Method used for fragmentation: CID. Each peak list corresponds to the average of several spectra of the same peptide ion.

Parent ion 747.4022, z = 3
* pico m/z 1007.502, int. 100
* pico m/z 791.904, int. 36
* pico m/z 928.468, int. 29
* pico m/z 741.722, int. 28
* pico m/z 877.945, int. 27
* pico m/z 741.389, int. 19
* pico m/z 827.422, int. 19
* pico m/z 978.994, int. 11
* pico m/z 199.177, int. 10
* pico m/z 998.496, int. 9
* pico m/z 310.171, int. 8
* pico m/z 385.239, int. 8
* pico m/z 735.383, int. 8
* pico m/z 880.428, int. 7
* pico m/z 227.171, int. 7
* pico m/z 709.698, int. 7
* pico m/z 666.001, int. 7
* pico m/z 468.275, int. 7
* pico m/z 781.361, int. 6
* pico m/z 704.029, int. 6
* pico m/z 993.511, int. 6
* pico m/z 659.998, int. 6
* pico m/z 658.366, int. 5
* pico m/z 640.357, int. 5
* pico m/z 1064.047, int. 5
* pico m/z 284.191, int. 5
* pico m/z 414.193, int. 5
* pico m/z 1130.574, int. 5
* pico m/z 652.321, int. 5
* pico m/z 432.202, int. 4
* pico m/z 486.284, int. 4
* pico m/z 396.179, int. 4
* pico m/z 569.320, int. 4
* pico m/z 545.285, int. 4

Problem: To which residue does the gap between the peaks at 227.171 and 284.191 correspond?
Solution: Taking the difference yields 57.020, in agreement with glycine (G), residue mass 57.021.

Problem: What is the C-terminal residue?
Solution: Lysine, symbol K.

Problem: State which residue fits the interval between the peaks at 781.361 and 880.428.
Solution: Taking the difference yields 99.067, in agreement with valine (V), residue mass 99.068.

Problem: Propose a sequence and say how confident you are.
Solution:
  LIGTTTAPNQLHLVENLDYK - firm, 99%

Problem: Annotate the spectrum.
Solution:
* 310.171 = y2
* 652.321 = y5
* 781.361 = y6
* 880.428 = y7
* 993.511 = y8
* 1130.574 = y9
* 791.904 = y13++
* 827.422 = y14++
* 877.945 = y15++
* 928.468 = y16++
* 978.994 = y17++
* 1007.502 = y18++
* 1064.047 = y19++
* 709.698 = y19+++
* 227.171 = b2
* 284.191 = b3
* 385.239 = b4
* 486.284 = b5
* 658.366 = b7
* 432.202 = y7-NH3++
* 998.496 = y18-H2O++
* 468.275 = b5-H2O
* 569.320 = b6-H2O
* 640.357 = b7-H2O
* 199.177 = a2
* 741.389 = parent-H2O+++
* 741.722 = parent-NH3+++